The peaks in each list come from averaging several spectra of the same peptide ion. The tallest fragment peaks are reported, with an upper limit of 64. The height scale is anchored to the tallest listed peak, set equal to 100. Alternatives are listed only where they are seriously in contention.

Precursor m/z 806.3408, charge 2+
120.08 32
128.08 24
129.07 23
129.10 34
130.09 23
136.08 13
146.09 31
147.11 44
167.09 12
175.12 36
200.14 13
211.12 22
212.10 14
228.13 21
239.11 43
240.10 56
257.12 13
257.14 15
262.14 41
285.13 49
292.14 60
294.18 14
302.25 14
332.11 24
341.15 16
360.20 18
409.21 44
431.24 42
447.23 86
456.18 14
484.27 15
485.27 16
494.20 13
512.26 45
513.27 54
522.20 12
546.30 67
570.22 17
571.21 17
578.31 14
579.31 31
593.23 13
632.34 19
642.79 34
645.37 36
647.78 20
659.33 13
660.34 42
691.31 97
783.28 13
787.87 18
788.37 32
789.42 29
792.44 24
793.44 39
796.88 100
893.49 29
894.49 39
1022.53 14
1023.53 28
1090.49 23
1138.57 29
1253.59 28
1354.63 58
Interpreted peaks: y1 +K at 147.11; y2 +D at 262.14; y3 +F at 409.21; y9 at 1090.49; y10(2+) +H(cam) at 642.79; y11(2+) +P at 691.31; b4 at 522.20; b5 +A at 593.23; y1-H2O at 129.10; y1-NH3 at 130.09; a4 at 494.20; imm. F at 120.08; imm. Y at 136.08
Peptide candidates:
* DDPH(cam)ACY(cam)STVFDK (confidence 99%)
Modified residues: carbamidomethylation on H4 and carbamidomethylation on Y7 | Share of listed intensity explained: 21%

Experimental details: Sampled organism(s): Escherichia coli. Which fragmentation method? HCD.